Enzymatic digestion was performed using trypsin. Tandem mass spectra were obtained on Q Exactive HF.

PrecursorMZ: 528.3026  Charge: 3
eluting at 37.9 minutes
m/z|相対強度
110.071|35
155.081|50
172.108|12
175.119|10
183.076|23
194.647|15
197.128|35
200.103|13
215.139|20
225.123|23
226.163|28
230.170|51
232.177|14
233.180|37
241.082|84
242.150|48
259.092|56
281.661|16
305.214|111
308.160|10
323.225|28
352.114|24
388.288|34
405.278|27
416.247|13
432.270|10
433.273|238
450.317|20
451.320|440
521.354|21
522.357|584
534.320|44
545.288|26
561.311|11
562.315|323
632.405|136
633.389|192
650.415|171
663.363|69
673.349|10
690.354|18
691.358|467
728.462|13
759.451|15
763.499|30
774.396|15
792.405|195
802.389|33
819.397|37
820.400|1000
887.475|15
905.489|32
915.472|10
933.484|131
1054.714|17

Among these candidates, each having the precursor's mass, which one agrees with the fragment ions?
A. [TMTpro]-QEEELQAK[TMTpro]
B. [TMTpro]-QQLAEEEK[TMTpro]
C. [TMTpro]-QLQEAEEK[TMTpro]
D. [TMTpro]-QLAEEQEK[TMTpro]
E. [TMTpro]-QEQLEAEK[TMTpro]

A fits best. A count of matched b and y ions gives 10 for A, 3 for B, 3 for C, 3 for D and 4 for E.

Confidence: firm, 99%
Fragment matches: QA-CO internal (172.108) | QA internal (200.103) | y1^2 (226.163) | EE-H2O internal (241.082) | LQ internal (242.150) | EE internal (259.092) | cleaved tag (305.214) | a1 (405.278) | b1 (433.273) | y1 (451.320) | y2 (522.357) | a2 (534.320) | b2-NH3 (545.288) | b2 (562.315) | y3-H2O (632.405) | y3-NH3 (633.389) | y3 (650.415) | a3 (663.363) | b3-H2O (673.349) | b3 (691.358) | y4 (763.499) | a4 (792.405) | b4-H2O (802.389) | b4 (820.400) | a5 (905.489) | b5-H2O (915.472) | b5 (933.484)